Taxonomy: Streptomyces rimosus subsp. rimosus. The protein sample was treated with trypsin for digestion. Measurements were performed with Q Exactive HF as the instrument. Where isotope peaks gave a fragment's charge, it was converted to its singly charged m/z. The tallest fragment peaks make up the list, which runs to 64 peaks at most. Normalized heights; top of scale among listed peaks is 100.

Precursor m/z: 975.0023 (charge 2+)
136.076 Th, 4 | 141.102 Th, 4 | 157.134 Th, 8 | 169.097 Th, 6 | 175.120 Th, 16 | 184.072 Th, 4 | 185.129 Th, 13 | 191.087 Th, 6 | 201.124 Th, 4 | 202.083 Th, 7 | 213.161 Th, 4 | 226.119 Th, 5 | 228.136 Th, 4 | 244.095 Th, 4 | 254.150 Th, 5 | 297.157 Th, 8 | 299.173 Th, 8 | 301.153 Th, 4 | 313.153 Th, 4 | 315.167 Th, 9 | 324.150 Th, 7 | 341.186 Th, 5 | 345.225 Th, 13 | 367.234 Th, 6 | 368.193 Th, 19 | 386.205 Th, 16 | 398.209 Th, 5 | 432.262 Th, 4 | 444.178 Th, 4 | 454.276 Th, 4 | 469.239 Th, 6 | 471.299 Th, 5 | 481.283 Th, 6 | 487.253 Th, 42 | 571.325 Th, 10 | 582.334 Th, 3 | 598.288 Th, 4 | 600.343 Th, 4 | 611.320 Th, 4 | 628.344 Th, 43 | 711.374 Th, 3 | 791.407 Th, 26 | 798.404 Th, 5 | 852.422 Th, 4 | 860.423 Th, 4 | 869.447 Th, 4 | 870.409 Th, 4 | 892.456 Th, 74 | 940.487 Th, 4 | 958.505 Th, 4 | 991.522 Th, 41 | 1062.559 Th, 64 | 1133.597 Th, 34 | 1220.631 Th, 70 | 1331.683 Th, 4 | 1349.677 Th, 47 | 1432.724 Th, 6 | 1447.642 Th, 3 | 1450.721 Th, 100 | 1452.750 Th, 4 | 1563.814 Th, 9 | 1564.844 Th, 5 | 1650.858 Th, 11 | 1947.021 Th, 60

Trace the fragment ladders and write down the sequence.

In neutral form, the 2+ precursor at m/z 975.0023 has a mass of 1947.990 Da.

Starting from water plus a proton (19.018), the y series reads from the C-terminus:
y1 175.120: +156.102 = R
y3 345.225: +170.105 = perhaps A + V, or G + L/I (order unknown)
y5 571.325: +226.100 = perhaps E + P (order unknown)
y6 628.344: +57.019 = G
y7 791.407: +163.063 = Y
y8 892.456: +101.049 = T
y9 991.522: +99.066 = V
y10 1062.559: +71.037 = A
y11 1133.597: +71.038 = A
y12 1220.631: +87.034 = S
y13 1349.677: +129.046 = E
y14 1450.721: +101.044 = T
y15 1563.814: +113.093 = L/I
Remainder from the last y ion to MH+: 385.18 = an unread stretch

b ions in order from the N-terminus, measured from a proton (1.007):
b2 185.129: +184.122 = perhaps A + L/I (order unknown)
b3 299.173: +114.044 = N
b4 386.205: +87.032 = S
b6 600.343: +214.138 = perhaps L/I + T (order unknown)

Result: (184.122 Da)NSLTESAAVTYG(226.100 Da)(170.105 Da)R, incomplete where a mass is shown. L stands for leucine or isoleucine, which have the same mass.

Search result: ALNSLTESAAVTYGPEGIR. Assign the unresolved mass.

AL weighs 184.121, for the gap of 184.122.
PE weighs 226.095, for the gap of 226.100.
GI weighs 170.106, for the gap of 170.105.
Whole peptide: calculated 1947.990 Da, measured 1947.990.

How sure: confident, 99%
Ion assignments: 136.076 immonium Y, 157.134 a2, 175.120 y1, 184.072 int(NS-H2O), 185.129 b2, 201.124 int(SL), 202.083 int(NS), 228.136 int(LN), 297.157 int(LNS-H2O), 299.173 b3, 315.167 int(LNS), 345.225 y3, 368.193 b4-H2O, 386.205 b4, 481.283 b5-H2O, 571.325 y5, 600.343 b6, 611.320 y6-NH3, 628.344 y6, 711.374 b7-H2O, 791.407 y7, 798.404 b8-H2O, 869.447 b9-H2O, 892.456 y8, 940.487 b10-H2O, 991.522 y9, 1062.559 y10, 1133.597 y11, 1220.631 y12, 1349.677 y13, 1432.724 y14-H2O, 1450.721 y14, 1563.814 y15